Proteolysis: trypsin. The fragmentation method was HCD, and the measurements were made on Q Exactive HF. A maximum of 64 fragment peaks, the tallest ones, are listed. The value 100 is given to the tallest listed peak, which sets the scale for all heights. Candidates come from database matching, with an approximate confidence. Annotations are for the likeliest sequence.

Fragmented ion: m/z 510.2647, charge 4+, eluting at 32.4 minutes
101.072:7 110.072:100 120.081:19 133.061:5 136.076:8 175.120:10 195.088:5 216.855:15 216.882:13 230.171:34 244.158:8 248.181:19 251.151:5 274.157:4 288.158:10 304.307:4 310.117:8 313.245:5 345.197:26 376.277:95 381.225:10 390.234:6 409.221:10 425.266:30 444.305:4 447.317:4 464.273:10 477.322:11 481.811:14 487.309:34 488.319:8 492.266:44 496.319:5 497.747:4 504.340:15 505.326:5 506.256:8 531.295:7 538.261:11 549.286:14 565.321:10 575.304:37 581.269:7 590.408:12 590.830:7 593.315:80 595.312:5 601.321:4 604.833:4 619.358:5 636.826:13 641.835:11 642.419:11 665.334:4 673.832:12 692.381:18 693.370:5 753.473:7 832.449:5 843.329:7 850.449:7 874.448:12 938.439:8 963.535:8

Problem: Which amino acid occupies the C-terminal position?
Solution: Lysine, K.

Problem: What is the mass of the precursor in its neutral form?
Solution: The m/z less the proton mass (1.00728), all multiplied by 4, is 2037.030 Da.

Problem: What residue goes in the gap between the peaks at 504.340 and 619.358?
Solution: The step is 115.018; aspartate (D) has residue mass 115.027 and matches it.

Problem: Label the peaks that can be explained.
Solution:
ion	m/z
y1+ +K(+229.16)	376.28
y2+ +Q	504.34
y3+ +D	619.36
y6+ +GDM(+15.99)	938.44
y7++ +H	538.26
y10++ +SAL	673.83
b1+ +(+229.16)-D	345.20
b2+ +F	492.27
b3+ +T	593.32
b4+ +V	692.38
b6+ +SA	850.45
b7+ +L	963.54
b10++ +HGD	636.83
y2-NH3+	487.31
y2-NH3++	244.16
y6-CH4SO+	874.45
y7-CH4SO++	506.26
y10-CH4SO++	641.84
b3-H2O+	575.30
b6-H2O+	832.45
a2+	464.27
a3+	565.32
HG internal	195.09
LH internal	251.15
HGD internal	310.12
SALH internal	409.22
imm(Q)	101.07
imm(H)	110.07
imm(F)	120.08
intact tag	230.17

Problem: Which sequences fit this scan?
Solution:
#1 (+229.16)-DFTVSALHGDM(+15.99)DQK(+229.16) (prob. 0.99)

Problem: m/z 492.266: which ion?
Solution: m/z 492.266 is identified as b2+, representing the first 2 residues (DF), charge 1+.

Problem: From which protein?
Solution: Eukaryotic initiation factor 4A-II (Eif4a2, Q5RKI1), residues 297 to 310 (not unique: other genes encoding it, 1).